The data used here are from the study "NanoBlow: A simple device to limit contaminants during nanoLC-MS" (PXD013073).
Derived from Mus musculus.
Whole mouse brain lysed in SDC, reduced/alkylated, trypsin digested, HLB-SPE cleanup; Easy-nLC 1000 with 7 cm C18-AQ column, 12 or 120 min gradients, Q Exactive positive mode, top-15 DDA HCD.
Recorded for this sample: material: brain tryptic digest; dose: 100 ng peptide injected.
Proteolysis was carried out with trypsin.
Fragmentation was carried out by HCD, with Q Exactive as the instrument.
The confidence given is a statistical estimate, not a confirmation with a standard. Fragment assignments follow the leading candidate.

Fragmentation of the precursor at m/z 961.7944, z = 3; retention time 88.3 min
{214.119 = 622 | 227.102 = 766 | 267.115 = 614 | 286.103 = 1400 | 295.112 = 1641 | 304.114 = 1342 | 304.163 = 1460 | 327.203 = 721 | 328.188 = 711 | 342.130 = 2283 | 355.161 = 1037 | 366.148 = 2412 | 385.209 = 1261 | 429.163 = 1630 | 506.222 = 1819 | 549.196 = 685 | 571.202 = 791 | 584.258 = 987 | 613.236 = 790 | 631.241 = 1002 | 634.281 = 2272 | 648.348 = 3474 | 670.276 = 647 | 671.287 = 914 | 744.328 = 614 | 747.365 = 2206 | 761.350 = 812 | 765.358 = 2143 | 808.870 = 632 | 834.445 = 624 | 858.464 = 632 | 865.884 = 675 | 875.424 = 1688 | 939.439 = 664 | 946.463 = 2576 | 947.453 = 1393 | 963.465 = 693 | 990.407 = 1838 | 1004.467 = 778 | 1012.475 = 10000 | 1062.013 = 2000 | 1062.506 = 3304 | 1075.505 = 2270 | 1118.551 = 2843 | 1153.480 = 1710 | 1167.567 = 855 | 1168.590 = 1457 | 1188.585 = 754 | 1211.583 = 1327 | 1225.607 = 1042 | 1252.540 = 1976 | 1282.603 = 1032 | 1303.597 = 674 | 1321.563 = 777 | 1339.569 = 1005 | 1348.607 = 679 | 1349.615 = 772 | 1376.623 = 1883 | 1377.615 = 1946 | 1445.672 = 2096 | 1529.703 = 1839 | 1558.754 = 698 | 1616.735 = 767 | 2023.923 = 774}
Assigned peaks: 858.46 = y7, 2023.92 = y16, 1012.48 = y16(2+), 1062.01 = y17(2+) +V, 1118.55 = y18(2+) +L, 304.11 = b3 +SSE, 549.20 = b5 +MN, 761.35 = b7 +VL, 286.10 = b3-H2O, 631.24 = b6-NH3, 744.33 = b7-NH3, 327.20 = internal NVL, 355.16 = internal PEQ, 571.20 = internal PQDDD, 1062.51 = y17(2+) 13C
Likeliest peptide: SSEMNVLVPQDDDYREFPIPEQFK, probability 90%
Monoisotopic mass: 2882.3433 Da
Backbone bonds with an ion: 6 of 23
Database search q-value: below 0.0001
Order not fixed by the main ion series: S1-E3, M4-N5, P9-F17, P18-K24